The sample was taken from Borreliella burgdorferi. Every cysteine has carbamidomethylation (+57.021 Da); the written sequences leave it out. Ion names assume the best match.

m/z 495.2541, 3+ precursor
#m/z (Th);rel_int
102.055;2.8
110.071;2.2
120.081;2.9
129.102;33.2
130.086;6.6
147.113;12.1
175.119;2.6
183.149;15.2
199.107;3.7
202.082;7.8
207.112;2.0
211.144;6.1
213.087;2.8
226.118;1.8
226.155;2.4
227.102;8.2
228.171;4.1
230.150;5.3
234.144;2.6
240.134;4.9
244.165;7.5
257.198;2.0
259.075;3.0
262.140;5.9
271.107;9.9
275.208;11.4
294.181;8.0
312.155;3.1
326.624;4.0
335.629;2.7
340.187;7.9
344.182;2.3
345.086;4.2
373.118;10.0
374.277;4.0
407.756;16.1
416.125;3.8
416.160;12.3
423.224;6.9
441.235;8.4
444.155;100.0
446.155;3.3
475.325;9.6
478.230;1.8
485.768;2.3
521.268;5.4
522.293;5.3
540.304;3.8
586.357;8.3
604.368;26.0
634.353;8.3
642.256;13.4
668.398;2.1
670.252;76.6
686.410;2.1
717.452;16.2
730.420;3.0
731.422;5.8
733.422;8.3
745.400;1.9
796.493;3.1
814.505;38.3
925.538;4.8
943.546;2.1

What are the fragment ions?
129.102 y1-18, 604.368 y5, 717.452 y6, 147.113 y1, 275.208 y2, 475.325 y4, 586.357 y5-18, 130.086 y1-17, 102.055 immonium E, 257.198 y2-18

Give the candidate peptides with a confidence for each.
{"(ac)-W(ox)IIS(ph)ELESLKK": "confident, 99%"}

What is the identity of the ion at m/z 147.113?
m/z 147.113 is labelled y1, which refers to the last residue (K), charge 1+.

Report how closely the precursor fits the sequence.
The calculated m/z comes out at 495.2530, for an error of +2.3 ppm.

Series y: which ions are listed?
y1, y2, y4, y5 and y6.